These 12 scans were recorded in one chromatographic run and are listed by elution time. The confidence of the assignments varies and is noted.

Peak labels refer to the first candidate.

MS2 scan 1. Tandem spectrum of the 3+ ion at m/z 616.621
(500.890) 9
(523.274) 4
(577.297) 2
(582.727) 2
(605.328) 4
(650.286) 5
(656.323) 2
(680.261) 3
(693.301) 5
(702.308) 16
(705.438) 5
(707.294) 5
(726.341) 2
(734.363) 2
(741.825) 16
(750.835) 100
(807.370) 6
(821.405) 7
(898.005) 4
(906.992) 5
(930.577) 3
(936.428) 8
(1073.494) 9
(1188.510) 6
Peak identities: y7 605.328, y8 734.363, y9 821.405, y10 936.428, y11 1073.494, y12 1188.510, y14(2+) 702.308, y15(2+) 750.835, y15(3+) 500.890, y16(2+) 807.370, y13-NH3(2+) 650.286, y14-H2O(2+) 693.301, y15-H2O(2+) 741.825, internal-PSQDHD 680.261
Sequence: FSIPSQDHDSEGAASATK - 99%

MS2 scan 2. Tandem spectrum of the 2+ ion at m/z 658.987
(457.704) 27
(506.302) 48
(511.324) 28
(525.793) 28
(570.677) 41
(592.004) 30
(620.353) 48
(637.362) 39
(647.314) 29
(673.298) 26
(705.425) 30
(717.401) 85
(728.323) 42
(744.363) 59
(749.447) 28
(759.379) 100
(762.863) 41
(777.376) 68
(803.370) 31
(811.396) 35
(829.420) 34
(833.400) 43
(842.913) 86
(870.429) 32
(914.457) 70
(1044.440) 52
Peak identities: no assignments
Sequence: no peptide assigned

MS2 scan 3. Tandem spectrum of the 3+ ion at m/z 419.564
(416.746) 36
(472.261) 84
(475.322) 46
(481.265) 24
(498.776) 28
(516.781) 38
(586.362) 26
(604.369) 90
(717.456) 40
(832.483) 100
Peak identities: no assignments
Sequence: unknown

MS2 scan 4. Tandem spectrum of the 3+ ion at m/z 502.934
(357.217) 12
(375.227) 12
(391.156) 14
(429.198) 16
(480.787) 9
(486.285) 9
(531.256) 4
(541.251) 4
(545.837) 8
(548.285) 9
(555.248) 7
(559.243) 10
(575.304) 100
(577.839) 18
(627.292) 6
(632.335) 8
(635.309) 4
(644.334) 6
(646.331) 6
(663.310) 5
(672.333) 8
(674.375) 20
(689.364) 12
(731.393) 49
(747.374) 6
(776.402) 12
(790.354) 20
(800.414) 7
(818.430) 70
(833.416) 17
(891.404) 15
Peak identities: y3 375.227, y5 575.304, y6 674.375, y7 731.393, y8 818.430, b6 689.364, b7 776.402, b8 833.416, y3-H2O 357.217, y8-H2O 800.414, b6-NH3 672.333, internal-VAEE 429.198
Sequence: GKNEFLSGVAEEVK - 90%

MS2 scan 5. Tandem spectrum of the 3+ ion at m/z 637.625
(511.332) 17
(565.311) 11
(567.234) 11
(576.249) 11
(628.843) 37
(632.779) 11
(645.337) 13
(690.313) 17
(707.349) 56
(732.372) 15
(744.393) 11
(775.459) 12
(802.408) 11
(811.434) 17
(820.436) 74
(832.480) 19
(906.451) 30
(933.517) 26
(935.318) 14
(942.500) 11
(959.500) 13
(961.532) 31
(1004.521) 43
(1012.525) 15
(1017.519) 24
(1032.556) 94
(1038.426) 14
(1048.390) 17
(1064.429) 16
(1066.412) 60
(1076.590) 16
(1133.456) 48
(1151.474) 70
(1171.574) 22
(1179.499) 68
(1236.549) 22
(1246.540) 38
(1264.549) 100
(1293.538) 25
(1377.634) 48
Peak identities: no assignments
Sequence: unassigned

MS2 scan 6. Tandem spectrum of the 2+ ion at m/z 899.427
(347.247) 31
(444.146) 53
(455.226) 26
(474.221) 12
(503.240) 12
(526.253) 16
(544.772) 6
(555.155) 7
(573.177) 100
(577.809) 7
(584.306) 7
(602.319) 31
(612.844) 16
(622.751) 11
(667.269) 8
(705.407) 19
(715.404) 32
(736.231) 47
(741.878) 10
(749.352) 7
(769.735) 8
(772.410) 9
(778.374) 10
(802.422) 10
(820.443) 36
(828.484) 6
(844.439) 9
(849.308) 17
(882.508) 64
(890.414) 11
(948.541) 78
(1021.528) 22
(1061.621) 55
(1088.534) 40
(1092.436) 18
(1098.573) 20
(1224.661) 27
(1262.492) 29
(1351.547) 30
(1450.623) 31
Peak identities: no assignments
Sequence: no peptide assigned

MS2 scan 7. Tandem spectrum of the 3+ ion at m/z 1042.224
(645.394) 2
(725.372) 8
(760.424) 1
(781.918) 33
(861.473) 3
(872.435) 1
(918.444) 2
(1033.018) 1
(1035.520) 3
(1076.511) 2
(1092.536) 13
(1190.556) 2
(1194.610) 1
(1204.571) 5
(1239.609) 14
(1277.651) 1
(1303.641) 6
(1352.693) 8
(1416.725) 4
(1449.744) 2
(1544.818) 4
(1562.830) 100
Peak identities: y14(2+) 781.918, b14 1562.830, b14-H2O 1544.818
Sequence: AAEVILLGFWPSMFGMRTMIALEEKGVK - 60%

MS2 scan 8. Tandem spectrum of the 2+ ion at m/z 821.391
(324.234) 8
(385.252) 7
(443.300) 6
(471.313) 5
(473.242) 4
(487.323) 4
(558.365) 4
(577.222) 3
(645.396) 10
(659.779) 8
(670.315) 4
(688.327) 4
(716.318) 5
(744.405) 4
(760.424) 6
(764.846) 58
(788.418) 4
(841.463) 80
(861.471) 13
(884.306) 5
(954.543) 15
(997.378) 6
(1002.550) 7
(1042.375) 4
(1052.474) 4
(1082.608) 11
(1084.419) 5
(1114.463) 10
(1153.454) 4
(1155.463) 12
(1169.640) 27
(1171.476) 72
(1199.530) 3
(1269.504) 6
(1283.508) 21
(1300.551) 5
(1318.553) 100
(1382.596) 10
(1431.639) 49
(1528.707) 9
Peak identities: no assignments
Sequence: no reliable match

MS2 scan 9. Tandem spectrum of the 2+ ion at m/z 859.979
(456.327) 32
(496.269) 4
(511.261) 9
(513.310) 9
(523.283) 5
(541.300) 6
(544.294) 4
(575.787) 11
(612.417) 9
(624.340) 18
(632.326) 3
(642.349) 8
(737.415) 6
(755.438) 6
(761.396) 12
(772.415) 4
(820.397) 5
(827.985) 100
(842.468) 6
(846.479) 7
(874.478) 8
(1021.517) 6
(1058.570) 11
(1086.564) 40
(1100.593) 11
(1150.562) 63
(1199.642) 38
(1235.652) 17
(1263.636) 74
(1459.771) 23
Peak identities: y4 456.327, b7 761.396, b8 874.478, b9 1021.517, b9(2+) 511.261, b10 1150.562, b10(2+) 575.787, b11 1263.636, b11(2+) 632.326, b13 1459.771, b10-CH4SO 1086.564, b11-CH4SO 1199.642, a11 1235.652, precursor-CH4SO(2+) 827.985
Sequence: RFAGLSEIM(ox)EIPVLK - 90%

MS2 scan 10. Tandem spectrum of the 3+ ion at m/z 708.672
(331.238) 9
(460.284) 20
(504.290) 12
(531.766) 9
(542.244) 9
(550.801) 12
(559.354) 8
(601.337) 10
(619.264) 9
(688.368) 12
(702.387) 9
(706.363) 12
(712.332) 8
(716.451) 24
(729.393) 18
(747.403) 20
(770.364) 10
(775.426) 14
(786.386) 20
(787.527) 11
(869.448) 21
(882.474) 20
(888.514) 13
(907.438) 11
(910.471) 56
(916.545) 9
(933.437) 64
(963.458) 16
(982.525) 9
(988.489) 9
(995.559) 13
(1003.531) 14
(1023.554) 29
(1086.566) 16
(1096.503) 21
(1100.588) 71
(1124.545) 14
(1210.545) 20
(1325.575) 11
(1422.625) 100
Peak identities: no assignments
Sequence: no confident match

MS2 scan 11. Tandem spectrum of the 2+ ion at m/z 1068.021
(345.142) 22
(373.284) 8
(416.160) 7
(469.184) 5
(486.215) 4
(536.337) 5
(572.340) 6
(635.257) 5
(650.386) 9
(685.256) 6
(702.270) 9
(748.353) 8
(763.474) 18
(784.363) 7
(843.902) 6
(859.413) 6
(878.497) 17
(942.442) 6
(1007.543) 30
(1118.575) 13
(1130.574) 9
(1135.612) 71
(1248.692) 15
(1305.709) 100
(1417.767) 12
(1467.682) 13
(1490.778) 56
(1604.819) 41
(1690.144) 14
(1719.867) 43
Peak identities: y3 373.284, y4 536.337, y5 650.386, y6 763.474, y7 878.497, y8 1007.543, y9 1135.612, y10 1248.692, y11 1305.709, y13 1490.778, y14 1604.819, y15 1719.867, b3 345.142, b7 702.270, y9-NH3 1118.575, b7-NH3 685.256
Sequence: SEQADNGQGIQEDLNYLLK - 99%

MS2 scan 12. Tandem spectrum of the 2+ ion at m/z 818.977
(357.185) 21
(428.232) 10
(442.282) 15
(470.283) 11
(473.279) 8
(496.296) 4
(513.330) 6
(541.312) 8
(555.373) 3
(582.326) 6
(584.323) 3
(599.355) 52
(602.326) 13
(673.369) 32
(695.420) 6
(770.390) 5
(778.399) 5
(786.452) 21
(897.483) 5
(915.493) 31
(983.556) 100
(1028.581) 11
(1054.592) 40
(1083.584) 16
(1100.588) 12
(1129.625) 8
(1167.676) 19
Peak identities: y8 983.556, y9 1054.592, y10 1167.676, b4 470.283, y6-NH3 673.369, a4 442.282
Sequence: IPKMLAHRLFPDAK - 30%

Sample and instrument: Sample species: Arabidopsis thaliana. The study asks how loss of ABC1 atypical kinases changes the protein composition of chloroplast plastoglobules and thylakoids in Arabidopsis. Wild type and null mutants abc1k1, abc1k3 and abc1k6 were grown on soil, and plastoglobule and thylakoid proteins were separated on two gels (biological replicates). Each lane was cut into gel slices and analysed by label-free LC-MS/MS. Recorded for this sample: strain: Col-0; time: 2.5 weeks growth; medium: soil, 16 hour photoperiod. Cleaved with trypsin. Recorded on Q Exactive.